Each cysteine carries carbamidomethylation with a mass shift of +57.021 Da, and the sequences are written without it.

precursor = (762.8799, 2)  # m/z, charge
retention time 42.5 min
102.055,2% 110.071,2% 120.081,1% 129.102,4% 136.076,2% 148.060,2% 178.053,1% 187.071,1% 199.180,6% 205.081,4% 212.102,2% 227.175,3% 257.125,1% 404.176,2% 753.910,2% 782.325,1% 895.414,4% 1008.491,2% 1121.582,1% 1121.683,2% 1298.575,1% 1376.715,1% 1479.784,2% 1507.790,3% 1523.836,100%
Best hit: IIEESGEHIIAGAGE (confidence 90%)
Molecular formula: C65H105N17O25 | Calculated monoisotopic mass: 1523.7468 Da | Intensity explained: 19% | Species: Mus musculus | Precursor neutral mass: 1523.745 Da
Fragment matches:
imm E: 102.055
imm H: 110.071
y1: 148.060
y2-H2O: 187.071
a2: 199.180
y2: 205.081
b2: 227.175
y5: 404.176
b8: 895.414
b9: 1008.491
b10: 1121.582
y13: 1298.575

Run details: Source organism: Mus musculus. The peptides went into the measurement without being digested by a protease. Note that the instrument was Q Exactive.